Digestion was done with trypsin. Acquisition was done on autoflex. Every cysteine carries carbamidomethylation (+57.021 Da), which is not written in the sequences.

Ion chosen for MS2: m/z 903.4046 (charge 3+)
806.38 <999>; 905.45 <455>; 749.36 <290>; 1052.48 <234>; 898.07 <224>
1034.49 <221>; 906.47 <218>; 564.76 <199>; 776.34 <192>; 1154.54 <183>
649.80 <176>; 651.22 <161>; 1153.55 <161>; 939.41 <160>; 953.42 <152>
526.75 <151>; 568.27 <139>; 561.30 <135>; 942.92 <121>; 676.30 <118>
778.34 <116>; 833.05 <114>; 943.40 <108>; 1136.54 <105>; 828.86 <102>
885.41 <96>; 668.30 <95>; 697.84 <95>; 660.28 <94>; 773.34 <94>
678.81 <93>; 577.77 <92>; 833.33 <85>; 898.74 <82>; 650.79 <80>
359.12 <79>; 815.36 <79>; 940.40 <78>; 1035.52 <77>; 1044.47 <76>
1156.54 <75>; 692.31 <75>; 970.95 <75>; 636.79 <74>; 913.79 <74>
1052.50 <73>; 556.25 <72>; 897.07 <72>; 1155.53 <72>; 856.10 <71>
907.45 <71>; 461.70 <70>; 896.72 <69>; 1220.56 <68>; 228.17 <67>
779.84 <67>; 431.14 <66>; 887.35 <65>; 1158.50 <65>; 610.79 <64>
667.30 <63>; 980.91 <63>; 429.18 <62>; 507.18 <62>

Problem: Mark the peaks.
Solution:
* 561.30 = y4
* 749.36 = y6
* 806.38 = y7
* 905.45 = y8
* 1034.49 = y9
* 1220.56 = y11
* 610.79 = y11++
* 668.30 = y12++
* 778.34 = y14++
* 828.86 = y15++
* 885.41 = y16++
* 228.17 = b2
* 776.34 = b6
* 939.41 = b7
* 1052.48 = b8
* 526.75 = b8++
* 1153.55 = b9
* 773.34 = b13++
* 461.70 = b7-NH3++
* 568.27 = b9-H2O++
* 649.80 = b10-H2O++
* 678.81 = b11-NH3++
* 942.92 = b16-H2O++
* 943.40 = b16-NH3++
* 1158.50 = b20-H2O++
* 359.12 = int. GDGE
* 1154.54 = b9 13C

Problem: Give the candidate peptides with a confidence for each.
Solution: KVCQEMYLTYGDGEEVGGMWVEK [very high, 99%]

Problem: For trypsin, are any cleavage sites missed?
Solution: No cut occurred after K1, so the count is 1.

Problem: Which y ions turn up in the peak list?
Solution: y4, y6, y7, y8, y9, y11, y12, y14, y15 and y16.

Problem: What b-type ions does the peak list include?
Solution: b2, b6, b7, b8, b9 and b13.

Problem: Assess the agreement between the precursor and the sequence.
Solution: Expected m/z 903.4062; deviation -1.8 ppm.